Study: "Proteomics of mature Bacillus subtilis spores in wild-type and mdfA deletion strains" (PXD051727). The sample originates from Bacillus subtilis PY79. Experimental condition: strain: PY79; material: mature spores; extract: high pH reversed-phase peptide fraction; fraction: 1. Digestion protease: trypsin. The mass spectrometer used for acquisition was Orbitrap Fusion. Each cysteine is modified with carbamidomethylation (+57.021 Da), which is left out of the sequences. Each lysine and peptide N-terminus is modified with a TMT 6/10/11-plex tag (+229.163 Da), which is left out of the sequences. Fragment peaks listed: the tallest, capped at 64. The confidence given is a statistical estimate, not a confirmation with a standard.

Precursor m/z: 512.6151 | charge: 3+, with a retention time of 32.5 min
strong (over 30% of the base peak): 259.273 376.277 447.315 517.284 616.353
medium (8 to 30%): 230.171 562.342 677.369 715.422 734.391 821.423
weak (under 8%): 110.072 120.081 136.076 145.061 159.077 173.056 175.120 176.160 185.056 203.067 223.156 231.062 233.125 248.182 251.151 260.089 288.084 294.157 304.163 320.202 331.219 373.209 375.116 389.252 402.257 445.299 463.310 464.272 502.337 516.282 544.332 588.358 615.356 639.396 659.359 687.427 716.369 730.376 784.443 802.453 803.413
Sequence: TADVVSGDDAK
How sure: secure, 99%
Mods: only the fixed ones | Theoretical neutral mass: 1534.8244 Da | Explained intensity: 82% | Bonds covered: 10 of 10 | From protein: Uncharacterized protein YusG (yusG, O32173) | Position in protein: 57-67 | Precursor neutral mass: 1534.823 Da | Stretches of unproven order: none
Ions assigned:
145.061  int. SG
173.056  int. GD
203.067  int. DD-CO
230.171  tag ion
231.062  int. DD
260.089  int. SGD
288.084  int. GDD
331.219  b1
375.116  int. SGDD
376.277  y1
402.257  b2
447.315  y2
517.284  b3
544.332  y3-H2O
562.342  y3
588.358  a4
616.353  b4
659.359  y4-H2O
677.369  y4
687.427  a5
715.422  b5
734.391  y5
784.443  b6-H2O
802.453  b6
803.413  y6-H2O
821.423  y6